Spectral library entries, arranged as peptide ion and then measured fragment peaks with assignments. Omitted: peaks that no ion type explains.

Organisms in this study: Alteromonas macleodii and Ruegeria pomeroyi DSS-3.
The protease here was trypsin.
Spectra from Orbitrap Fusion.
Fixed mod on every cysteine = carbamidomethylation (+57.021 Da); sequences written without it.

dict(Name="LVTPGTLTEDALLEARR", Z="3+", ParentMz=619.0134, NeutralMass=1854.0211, masses=[155.081, 157.133, 171.112, 175.119, 185.129, 185.165, 187.071, 199.108, 201.123, 213.159, 238.118, 256.129, 314.208, 402.257, 414.756, 472.270, 514.270, 514.614, 536.791, 548.297, 587.313, 627.356, 643.855, 694.377, 713.886, 722.891, 762.411, 762.907, 771.417, 812.932, 813.438, 821.940, 828.502, 1156.588], heights=[11, 16, 9, 28, 7, 68, 4, 5, 9, 52, 8, 14, 11, 7, 21, 5, 4, 26, 5, 5, 19, 4, 18, 19, 6, 57, 6, 8, 100, 5, 6, 44, 13, 6], annotation=["PG internal", "AL-CO internal", "TP-CO internal", "y1", "AL internal", "a2", "DA internal", "TP internal", "VT internal", "b2", "TPG-H2O internal", "TPG internal", "b3", "y3", "y7++", "y8++", "y4-NH3", "y14+++", "y9++", "y15+++", "y10++", "y5-NH3", "y11++", "y12++", "y13-H2O++", "y13++", "y14-H2O++", "y14-NH3++", "y14++", "y15-H2O++", "y15-H2O++ isotope", "y15++", "y7", "y10-NH3"])
Match confidence: confident